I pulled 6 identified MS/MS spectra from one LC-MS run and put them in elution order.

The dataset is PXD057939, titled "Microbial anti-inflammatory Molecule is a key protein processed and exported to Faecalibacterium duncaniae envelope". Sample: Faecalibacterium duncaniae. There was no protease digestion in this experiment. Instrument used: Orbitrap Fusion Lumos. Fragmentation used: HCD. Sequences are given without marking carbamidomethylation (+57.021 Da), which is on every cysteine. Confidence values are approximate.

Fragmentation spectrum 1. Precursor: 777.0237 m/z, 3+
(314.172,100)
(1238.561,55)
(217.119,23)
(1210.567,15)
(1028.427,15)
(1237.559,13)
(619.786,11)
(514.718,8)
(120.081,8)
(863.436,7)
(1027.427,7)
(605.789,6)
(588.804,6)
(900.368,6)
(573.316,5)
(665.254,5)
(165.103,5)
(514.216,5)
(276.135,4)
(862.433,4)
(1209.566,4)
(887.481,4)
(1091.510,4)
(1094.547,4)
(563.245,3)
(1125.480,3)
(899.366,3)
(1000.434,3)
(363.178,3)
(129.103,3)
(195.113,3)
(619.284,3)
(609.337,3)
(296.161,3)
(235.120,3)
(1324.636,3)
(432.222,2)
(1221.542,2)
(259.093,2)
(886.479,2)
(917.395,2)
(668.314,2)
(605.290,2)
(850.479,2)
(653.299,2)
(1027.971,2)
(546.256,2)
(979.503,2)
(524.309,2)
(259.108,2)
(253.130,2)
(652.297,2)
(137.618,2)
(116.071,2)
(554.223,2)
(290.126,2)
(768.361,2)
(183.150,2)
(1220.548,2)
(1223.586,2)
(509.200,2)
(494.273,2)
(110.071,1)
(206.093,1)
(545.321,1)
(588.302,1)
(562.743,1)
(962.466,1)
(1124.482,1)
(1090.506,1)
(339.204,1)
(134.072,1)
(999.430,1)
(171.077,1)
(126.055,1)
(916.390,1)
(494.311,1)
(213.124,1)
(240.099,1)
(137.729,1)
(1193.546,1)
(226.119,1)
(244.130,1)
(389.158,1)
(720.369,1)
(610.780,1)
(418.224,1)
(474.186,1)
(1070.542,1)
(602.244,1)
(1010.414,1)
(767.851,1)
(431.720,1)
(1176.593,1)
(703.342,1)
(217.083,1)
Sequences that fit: {"FQSEEQQQTEDELQDKIHP": "90%"}
Neutral mass: 2328.049 Da
Explained peaks: immonium H 110.071, y1 116.071, immonium F 120.081, y2-H2O 235.120, y2 253.130, b2-NH3 259.108, b2 276.135, y5-H2O 2+ 296.161, y4 494.311, y5 609.337, y6-NH3 720.369, y7 850.479, y18 2+ 1091.510, y9 1094.547, y10 1223.586, y11 1324.636

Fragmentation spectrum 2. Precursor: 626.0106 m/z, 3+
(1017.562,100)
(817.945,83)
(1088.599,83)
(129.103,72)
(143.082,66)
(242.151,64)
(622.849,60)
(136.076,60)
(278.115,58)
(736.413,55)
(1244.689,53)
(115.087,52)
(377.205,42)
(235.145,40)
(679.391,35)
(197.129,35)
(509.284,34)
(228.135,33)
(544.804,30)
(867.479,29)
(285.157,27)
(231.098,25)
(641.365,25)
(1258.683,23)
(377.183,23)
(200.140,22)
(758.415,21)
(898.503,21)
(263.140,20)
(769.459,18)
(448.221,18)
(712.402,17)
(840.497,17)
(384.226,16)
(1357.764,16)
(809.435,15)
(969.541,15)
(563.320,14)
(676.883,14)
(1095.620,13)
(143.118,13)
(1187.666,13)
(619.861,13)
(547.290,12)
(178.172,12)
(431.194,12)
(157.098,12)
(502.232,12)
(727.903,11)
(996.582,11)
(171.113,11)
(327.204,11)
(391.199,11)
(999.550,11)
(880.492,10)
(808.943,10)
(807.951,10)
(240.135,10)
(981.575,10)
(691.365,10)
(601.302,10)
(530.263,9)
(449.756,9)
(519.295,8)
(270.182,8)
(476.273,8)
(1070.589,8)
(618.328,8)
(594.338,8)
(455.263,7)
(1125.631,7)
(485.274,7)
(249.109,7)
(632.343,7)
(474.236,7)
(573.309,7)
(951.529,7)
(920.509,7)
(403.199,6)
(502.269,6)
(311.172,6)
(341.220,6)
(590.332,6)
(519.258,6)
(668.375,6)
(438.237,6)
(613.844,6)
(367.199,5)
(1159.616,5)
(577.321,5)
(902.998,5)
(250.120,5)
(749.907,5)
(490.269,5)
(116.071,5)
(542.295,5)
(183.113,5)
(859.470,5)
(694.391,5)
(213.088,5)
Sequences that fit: {"AAVYNLGVAPTKNTVKET": "99%"}
Neutral mass: 1875.010 Da
Explained peaks: a2 115.087, internal-GV-CO 129.103, immonium Y 136.076, b2 143.082, internal-AV-CO 143.118, internal-GV 157.098, internal-AV 171.113, internal-NL-CO 200.140, internal-NL 228.135, y2-H2O 231.098, internal-VY-CO 235.145, b3 242.151, y2 249.109, internal-YN-CO 250.120, internal-VY 263.140, internal-LGV 270.182, internal-YN 278.115, internal-NLG 285.157, internal-PTK 327.204, internal-LGVA 341.220, internal-VYN 377.183, y3 377.205, internal-NLGV 384.226, internal-YNL 391.199, internal-AVYN 448.221, y4 476.273, internal-VYNL 490.269, b5-NH3 502.232, y9 2+ 509.284, b5 519.258, internal-PTKNT 542.295, y10 2+ 544.804, y5 577.321, y11 2+ 594.338, y12-H2O 2+ 613.844, y12 2+ 622.849, b6 632.343, internal-PTKNTV 641.365, y13 2+ 679.391, y6 691.365, y14-NH3 2+ 727.903, y14 2+ 736.413, y15-H2O 2+ 808.943, y15-NH3 2+ 809.435, y15 2+ 817.945, b9 859.470, y16 2+ 867.479, y17 2+ 902.998, y8 920.509, y9-H2O 999.550, y9 1017.562, y10-H2O 1070.589, y10 1088.599, y11 1187.666, y12 1244.689, y13 1357.764

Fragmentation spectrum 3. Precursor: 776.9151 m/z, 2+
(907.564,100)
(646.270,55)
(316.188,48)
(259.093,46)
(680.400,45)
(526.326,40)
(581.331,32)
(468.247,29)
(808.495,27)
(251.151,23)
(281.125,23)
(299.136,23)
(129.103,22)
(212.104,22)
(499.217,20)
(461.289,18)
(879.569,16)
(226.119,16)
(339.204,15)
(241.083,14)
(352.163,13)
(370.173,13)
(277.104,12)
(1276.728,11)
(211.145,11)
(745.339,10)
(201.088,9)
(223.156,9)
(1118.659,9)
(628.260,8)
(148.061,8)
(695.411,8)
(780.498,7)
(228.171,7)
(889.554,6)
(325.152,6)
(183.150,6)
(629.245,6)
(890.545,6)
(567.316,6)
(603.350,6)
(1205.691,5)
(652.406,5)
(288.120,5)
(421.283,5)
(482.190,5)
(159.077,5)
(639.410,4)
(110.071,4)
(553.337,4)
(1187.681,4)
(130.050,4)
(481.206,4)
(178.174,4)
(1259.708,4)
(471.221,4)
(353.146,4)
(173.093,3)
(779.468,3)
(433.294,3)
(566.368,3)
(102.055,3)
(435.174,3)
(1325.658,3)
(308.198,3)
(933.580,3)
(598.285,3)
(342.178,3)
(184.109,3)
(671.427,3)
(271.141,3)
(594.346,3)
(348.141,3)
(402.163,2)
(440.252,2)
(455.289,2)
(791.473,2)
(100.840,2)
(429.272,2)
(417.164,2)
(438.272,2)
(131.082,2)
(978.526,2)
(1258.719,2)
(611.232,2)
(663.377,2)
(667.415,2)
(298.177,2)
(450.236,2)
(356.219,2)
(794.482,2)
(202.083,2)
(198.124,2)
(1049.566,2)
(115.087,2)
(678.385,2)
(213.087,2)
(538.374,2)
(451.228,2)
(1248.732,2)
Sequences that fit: {"KVPQLEIVPNSAEE": "99%"}
Neutral mass: 1551.816 Da
Explained peaks: immonium E 102.055, y1-H2O 130.050, y1 148.061, b2-NH3 211.145, b2 228.171, y2-H2O 259.093, y2 277.104, internal-PNS-H2O 281.125, internal-SAE 288.120, internal-PNS 299.136, b3-NH3 308.198, internal-PQL 339.204, y3 348.141, internal-LEI 356.219, internal-PNSA 370.173, internal-NSAE 402.163, y4-H2O 417.164, y4 435.174, internal-VPQL 438.272, internal-LEIV 455.289, internal-PQLE 468.247, internal-PNSAE 499.217, a5 538.374, b5 566.368, internal-PQLEI 581.331, b11-H2O 2+ 594.346, b11 2+ 603.350, y6-H2O 628.260, y6-NH3 629.245, y6 646.270, a6 667.415, b6-NH3 678.385, internal-PQLEIV 680.400, b6 695.411, y7 745.339, a7 780.498, b7-NH3 791.473, b7 808.495, a8 879.569, b8-H2O 889.554, b8-NH3 890.545, b8 907.564, b10 1118.659, b11-H2O 1187.681, b11 1205.691, a12 1248.732, b12-H2O 1258.719, b12-NH3 1259.708, b12 1276.728, y12 1325.658

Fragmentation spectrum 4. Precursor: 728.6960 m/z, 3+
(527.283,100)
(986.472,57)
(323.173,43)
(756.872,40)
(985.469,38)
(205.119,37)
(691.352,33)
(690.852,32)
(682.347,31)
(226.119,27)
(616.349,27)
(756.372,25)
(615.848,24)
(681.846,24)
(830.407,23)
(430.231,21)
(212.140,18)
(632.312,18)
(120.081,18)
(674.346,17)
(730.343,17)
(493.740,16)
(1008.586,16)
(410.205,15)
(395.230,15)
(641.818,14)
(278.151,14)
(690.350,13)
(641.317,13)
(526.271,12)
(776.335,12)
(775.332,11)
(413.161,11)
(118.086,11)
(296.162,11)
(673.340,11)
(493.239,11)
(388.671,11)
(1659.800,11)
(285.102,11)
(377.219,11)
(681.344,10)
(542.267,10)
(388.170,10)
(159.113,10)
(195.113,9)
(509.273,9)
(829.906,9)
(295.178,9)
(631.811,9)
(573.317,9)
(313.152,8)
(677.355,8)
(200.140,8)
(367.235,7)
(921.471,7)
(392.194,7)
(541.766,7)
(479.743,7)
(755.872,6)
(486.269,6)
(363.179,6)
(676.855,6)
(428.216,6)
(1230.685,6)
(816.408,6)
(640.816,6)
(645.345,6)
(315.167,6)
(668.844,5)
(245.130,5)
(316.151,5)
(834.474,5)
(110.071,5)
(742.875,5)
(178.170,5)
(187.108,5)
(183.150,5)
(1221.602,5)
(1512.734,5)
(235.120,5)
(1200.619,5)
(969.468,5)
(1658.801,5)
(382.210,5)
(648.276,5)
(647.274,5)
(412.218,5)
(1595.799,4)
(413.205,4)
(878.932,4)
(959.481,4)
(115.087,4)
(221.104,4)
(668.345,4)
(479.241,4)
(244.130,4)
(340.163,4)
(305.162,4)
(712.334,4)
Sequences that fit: {"M[Oxidation]HQPHQPLPPTVMFPPQSV": "98%"}
Neutral mass: 2183.066 Da
Explained peaks: immonium H 110.071, y1 118.086, immonium F 120.081, y2-H2O 187.108, y2 205.119, b2-CH4SO 221.104, internal-PPT-H2O 278.151, b2 285.102, internal-PPT 296.162, internal-PQS 313.152, y3-H2O 315.167, y3-NH3 316.151, internal-PPQ 323.173, internal-HQP 363.179, b6 2+ 388.170, internal-PPTV 395.230, internal-PPQS 410.205, y4-H2O 412.218, b3 413.161, y4-NH3 413.205, y4 430.231, b8 2+ 493.239, y5-H2O 509.273, internal-PPTVM 526.271, y5 527.283, b9 2+ 541.766, internal-PHQPL 573.317, b11-H2O 2+ 631.811, b11 2+ 640.816, b5 647.274, internal-PPTVMF 673.340, b12-H2O 2+ 681.344, b12 2+ 690.350, b13 2+ 755.872, b6 775.332, b8-CH4SO 921.471, b8 985.469

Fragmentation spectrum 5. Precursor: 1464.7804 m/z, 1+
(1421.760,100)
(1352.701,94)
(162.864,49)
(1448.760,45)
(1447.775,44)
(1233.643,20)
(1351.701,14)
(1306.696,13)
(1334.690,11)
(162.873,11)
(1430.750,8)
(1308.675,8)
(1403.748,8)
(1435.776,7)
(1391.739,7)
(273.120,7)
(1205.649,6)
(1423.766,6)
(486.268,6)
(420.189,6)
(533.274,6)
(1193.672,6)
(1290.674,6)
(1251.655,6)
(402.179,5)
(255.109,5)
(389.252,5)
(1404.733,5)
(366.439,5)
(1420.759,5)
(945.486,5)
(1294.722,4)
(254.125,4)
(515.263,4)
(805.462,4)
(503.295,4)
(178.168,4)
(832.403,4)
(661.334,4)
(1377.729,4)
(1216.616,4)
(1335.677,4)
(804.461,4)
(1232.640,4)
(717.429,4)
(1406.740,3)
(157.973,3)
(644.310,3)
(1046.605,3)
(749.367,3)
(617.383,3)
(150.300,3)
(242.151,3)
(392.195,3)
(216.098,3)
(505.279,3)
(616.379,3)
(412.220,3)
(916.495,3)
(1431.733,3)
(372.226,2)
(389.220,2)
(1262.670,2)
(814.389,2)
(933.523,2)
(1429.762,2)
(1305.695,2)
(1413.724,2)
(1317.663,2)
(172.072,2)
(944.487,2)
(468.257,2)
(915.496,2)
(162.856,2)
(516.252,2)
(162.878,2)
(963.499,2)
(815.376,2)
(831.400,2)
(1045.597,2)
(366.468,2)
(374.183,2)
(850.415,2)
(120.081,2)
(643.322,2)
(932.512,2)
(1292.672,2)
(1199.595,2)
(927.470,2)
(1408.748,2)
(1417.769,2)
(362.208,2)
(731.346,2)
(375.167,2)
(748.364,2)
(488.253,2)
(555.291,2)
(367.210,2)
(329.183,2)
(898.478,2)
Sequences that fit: {"GNTFLQSTINRTI": "99%"}
Neutral mass: 1463.773 Da
Explained peaks: immonium F 120.081, b2 172.072, b3 273.120, y3 389.252, a4 392.195, b4 420.189, y4 503.295, a5 505.279, b5 533.274, y5 616.379, b6-H2O 643.322, b6-NH3 644.310, b6 661.334, y6 717.429, b7 748.364, y7 804.461, b8-H2O 831.400, y8-NH3 915.496, y8 932.512, b9-H2O 944.487, y9 1045.597, b11 1232.640

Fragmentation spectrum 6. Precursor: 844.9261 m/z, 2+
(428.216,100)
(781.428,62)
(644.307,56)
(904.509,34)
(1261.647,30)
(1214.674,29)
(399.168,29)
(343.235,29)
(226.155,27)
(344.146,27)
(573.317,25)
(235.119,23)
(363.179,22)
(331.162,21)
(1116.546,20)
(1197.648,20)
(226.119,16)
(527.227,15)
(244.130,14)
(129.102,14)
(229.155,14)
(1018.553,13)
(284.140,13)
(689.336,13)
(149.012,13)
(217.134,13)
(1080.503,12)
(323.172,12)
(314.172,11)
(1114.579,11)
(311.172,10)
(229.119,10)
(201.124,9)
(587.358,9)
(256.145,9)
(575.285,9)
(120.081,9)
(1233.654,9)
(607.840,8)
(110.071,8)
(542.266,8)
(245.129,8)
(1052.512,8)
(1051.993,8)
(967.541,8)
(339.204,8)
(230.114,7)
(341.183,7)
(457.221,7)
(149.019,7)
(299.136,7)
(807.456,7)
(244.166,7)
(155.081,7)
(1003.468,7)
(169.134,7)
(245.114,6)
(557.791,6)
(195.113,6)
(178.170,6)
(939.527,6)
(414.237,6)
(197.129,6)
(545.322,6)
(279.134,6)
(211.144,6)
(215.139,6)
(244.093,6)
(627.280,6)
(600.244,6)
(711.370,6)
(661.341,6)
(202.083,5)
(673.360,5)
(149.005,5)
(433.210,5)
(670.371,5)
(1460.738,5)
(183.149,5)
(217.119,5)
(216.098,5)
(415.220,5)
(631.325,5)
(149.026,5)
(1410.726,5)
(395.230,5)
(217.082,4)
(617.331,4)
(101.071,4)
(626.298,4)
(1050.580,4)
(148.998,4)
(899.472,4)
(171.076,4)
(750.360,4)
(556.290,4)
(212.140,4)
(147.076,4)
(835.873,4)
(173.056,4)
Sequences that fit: {"PHQPLPPTVM[Oxidation]FPPQS": "99%"}
Neutral mass: 1687.838 Da
Explained peaks: immonium Q 101.071, immonium H 110.071, immonium F 120.081, y2-H2O 216.098, y2-NH3 217.082, b2 235.119, internal-PPQ 323.172, y3 331.162, internal-QPL 339.204, b3 363.179, internal-PPTV 395.230, y4 428.216, internal-PPTVM[Oxidation] 542.266, a5 545.322, b5-NH3 556.290, b10 2+ 557.791, b5 573.317, y5 575.285, b11 2+ 631.325, b6 670.371, internal-PPTVM[Oxidation]F 689.336, b9 967.541, b10-CH4SO 1050.580, b10 1114.579, y10 1116.546, b11-CH4SO 1197.648, a11 1233.654, b11 1261.647